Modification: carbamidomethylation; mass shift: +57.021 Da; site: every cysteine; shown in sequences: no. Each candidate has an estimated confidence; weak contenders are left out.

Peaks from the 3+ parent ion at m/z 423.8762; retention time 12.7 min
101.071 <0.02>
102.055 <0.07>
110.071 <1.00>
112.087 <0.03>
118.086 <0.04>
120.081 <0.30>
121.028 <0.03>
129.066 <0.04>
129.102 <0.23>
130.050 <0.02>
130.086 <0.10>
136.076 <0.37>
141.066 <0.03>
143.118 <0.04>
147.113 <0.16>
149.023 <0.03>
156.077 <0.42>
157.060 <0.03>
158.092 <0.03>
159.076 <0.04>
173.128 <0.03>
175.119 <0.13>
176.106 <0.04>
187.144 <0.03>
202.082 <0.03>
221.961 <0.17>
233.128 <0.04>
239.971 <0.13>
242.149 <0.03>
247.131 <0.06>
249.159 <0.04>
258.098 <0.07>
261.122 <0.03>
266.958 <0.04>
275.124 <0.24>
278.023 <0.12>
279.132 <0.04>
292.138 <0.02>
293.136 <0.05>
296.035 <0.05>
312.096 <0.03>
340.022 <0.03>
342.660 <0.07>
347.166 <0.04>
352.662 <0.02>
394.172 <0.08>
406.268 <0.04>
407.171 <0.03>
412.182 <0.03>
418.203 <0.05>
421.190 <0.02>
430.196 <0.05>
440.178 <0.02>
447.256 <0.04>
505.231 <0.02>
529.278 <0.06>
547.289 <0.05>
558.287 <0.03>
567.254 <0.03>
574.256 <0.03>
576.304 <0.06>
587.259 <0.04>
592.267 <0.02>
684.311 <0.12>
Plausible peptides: {"KPYGTM[Oxidation]ESNVK": "very likely, 90%"}
Elemental formula: C54H88N14O19S; Calculated mass: 1268.6071 Da; Share of listed intensity explained: 23%; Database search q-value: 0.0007; Residues whose order the peaks leave open: K1-T5, S8-V10
Peak assignments:
  102.055 imm. E
  129.102 y1-H2O
  130.086 y1-NH3
  136.076 imm. Y
  147.113 y1
  412.182 b7²⁺
  418.203 prec-NH3³⁺
  447.256 y4
  529.278 b5-H2O
  547.289 b5
  558.287 y5-H2O
  576.304 y5

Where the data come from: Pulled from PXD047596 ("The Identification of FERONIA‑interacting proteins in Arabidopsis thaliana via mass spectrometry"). Taxon: Arabidopsis thaliana. Protease for the digest: trypsin. Instrument used: Q Exactive HF-X. Fragmentation used: HCD.